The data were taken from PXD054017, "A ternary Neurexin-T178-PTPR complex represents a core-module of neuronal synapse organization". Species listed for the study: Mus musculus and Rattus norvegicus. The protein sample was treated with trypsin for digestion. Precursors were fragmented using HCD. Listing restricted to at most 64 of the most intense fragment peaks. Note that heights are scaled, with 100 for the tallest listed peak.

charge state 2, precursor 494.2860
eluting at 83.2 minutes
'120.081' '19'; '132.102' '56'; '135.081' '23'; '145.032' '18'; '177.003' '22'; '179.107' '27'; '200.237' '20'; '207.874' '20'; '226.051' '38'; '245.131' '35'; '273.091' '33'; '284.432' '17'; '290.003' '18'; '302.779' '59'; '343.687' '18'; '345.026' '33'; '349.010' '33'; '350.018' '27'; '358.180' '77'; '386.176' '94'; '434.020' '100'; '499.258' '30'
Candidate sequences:
* (+27.99)-M(+15.99)PIIPFLL (60%)
* (+27.99)-MP(+15.99)IIPFLL (20%)
Neutral mass: 986.557 Da
Ion assignments for the first candidate: {"132.102": "y1", "273.091": "b2", "386.176": "b3", "499.258": "b4", "358.180": "a3", "120.081": "imm F"}